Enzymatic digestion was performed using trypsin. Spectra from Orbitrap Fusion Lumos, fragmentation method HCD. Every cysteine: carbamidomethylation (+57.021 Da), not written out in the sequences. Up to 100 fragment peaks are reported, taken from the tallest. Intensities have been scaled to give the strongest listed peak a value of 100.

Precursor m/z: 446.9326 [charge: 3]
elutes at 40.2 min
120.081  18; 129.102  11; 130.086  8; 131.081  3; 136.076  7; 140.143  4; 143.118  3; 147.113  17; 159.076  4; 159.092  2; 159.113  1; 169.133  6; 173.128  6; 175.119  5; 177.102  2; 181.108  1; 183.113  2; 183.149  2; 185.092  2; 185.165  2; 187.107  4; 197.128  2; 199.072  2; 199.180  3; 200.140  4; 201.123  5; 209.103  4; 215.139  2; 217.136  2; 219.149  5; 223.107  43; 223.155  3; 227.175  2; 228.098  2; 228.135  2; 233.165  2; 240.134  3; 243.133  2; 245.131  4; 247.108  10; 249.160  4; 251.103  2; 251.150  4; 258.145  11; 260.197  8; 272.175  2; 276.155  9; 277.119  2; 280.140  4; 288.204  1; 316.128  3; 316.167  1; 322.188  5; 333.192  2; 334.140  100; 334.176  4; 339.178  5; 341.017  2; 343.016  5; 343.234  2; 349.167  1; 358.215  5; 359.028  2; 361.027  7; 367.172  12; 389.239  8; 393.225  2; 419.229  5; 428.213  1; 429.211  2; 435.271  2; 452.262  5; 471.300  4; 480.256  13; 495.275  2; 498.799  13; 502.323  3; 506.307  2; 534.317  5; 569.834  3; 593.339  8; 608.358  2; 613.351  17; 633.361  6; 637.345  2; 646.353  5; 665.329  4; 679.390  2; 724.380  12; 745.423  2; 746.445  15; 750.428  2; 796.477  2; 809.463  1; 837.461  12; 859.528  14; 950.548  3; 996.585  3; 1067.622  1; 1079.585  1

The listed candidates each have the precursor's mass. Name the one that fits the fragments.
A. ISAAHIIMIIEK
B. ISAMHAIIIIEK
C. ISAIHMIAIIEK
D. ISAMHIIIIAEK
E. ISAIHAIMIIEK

A, peptide ISAAHIIMIIEK. Matched b and y fragment ions: 19 for A, 13 for B, 12 for C, 7 for D and 15 for E.

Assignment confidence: very high
Matched peaks:
129.102  y1-H2O
130.086  y1-NH3
147.113  y1
173.128  a2
183.113  b2-H2O
201.123  b2
258.145  y2-H2O
276.155  y2
280.140  int AAH
322.188  int AHI
358.215  int IIM
367.172  int SAAH
389.239  y3
393.225  int AAHI
419.229  b8²⁺
435.271  int AHII
452.262  a5
471.300  int IIMI
480.256  b5
495.275  int HIIM
498.799  y8²⁺
502.323  y4
534.317  y9²⁺
569.834  y10²⁺
593.339  b6
613.351  y11²⁺
633.361  y5
746.445  y6
809.463  a8
837.461  b8
859.528  y7
950.548  b9
996.585  y8
1067.622  y9